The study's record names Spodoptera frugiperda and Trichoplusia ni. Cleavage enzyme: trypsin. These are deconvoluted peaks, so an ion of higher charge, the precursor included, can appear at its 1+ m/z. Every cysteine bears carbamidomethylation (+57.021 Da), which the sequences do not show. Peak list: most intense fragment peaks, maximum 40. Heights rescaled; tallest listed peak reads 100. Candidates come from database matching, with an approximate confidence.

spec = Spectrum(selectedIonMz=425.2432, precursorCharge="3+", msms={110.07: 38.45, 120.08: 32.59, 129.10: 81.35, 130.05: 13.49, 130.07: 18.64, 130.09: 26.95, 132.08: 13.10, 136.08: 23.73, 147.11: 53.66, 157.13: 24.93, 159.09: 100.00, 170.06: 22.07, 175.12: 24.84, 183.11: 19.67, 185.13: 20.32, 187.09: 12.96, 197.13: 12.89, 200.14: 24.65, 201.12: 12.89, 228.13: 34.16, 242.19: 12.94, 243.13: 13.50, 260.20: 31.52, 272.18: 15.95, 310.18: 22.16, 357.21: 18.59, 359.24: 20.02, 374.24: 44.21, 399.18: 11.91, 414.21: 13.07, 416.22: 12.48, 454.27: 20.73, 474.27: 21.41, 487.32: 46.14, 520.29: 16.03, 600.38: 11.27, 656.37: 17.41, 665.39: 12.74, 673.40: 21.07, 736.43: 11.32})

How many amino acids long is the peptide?
A total of 10 residues.

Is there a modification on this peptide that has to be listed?
The answer is no.

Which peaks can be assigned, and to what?
129.10 is y1-H2O, 130.09 is y1-NH3, 147.11 is y1, 159.09 is Imm-W, 242.19 is b2, 260.20 is y2, 357.21 is y3-NH3, 374.24 is y3, 414.21 is int. WIN, 454.27 is b4-H2O, 487.32 is y4, 656.37 is y5-NH3, 673.40 is y5

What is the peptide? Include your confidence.
KLETEWINLK (prob. 0.99)

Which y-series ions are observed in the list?
y1, y2, y3, y4 and y5.

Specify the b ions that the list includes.
b2.